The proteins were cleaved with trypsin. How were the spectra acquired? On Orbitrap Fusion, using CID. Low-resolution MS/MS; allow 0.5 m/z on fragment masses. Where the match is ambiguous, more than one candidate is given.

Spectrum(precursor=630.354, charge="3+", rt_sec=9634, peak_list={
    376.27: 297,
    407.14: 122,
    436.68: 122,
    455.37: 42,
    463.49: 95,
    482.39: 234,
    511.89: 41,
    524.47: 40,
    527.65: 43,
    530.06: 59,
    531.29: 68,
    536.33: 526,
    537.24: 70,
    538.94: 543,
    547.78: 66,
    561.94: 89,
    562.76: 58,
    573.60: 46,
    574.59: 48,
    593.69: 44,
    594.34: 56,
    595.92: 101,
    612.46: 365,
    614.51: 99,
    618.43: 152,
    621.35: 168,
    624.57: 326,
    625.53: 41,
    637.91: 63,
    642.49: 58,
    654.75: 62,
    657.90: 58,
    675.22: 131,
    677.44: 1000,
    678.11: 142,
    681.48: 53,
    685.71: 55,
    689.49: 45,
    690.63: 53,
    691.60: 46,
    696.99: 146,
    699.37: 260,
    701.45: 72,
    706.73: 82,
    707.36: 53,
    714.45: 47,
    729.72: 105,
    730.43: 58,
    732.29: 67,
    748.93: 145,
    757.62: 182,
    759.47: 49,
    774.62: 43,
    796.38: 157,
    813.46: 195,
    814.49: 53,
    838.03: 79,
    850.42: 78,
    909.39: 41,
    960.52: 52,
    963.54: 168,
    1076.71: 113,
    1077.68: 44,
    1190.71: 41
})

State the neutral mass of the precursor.
1888.040 Da, where the mass equals 3 times (m/z − 1.00728).

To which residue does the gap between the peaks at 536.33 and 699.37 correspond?
That is a gap of 163.04, so it matches tyrosine (Y) (residue mass 163.06).

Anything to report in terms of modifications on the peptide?
Yes, modified as follows: a TMT 6/10/11-plex tag on the N-terminus, carbamidomethylation on C5, carbamidomethylation on C10 and a TMT 6/10/11-plex tag on K11.

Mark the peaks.
y1 +K(tmt) at 376.27 | y2 +C(cam) at 536.33 | y3 +Y at 699.37 | y4 +N at 813.46 | y4^2 at 407.14 | b5 at 850.42 | b6 +L at 963.54 | b6^2 at 482.39 | b7 +L at 1076.71 | b7^2 at 538.94 | b8 +N at 1190.71 | b8^2 at 595.92 | b9^2 +Y at 677.44 | b10^2 +C(cam) at 757.62 | y4-NH3 at 796.38 | precursor-H2O^3 at 624.57 | y2 M+1 at 537.24 | y4 M+1 at 814.49 | b7 M+1 at 1077.68

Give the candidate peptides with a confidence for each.
(tmt)-LLAYC(cam)LLNYC(cam)K(tmt) [0.99]

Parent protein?
Transformation/transcription domain-associated protein (TRRAP, Q9Y4A5), residues 1695 to 1705.

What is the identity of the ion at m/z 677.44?
The peak at m/z 677.44 is the ion b9^2, which here means the first 9 residues (LLAYCLLNY), charge 2+.

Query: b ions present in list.
b5, b6, b7, b8, b9 and b10.

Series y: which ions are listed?
y1, y2, y3 and y4.